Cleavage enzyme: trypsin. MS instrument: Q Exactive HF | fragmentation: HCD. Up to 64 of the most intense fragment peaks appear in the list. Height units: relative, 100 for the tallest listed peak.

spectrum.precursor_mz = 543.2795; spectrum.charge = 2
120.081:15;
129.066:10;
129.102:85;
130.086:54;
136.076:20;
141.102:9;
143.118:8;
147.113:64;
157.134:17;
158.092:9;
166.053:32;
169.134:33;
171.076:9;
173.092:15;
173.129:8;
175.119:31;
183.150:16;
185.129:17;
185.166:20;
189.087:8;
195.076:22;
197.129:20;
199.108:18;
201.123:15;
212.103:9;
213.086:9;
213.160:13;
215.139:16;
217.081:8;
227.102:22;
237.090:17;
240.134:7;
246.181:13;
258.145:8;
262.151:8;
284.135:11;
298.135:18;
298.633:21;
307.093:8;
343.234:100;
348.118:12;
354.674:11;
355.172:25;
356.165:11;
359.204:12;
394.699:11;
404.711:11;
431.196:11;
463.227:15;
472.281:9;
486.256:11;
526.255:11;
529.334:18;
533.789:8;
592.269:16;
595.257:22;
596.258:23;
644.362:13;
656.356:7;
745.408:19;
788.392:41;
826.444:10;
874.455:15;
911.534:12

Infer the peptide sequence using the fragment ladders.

The precursor at m/z 543.2795 with charge 2+ has a neutral mass of 1084.544 Da.

y ions in order from the C-terminus, measured from water plus a proton (19.018):
y1 147.113: +128.095 = K
y2 246.181: +99.068 = V
y3 343.234: +97.053 = P
y5 529.334: +186.100 = tentatively S + V, order unknown
y6 644.362: +115.028 = D
y7 745.408: +101.046 = T
y8 874.455: +129.047 = E
Spacing between the final y ion and MH+: 211.10 = tentatively N + P, order unknown

From these steps alone: <gap 211.10>ETD<gap 186.100>PVK.

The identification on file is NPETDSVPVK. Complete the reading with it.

211.10: NP, 211.096 by calculation
186.100: SV, 186.100 by calculation
Calculated mass 1084.540 Da; observed 1084.544 Da.

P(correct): 0.99
Fragment annotation:
343.234 y3
129.102 y1-H2O
147.113 y1
130.086 y1-NH3
195.076 b2-NH3
745.408 y7
529.334 y5
874.455 y8
246.181 y2
644.362 y6
486.256 y9²⁺
212.103 b2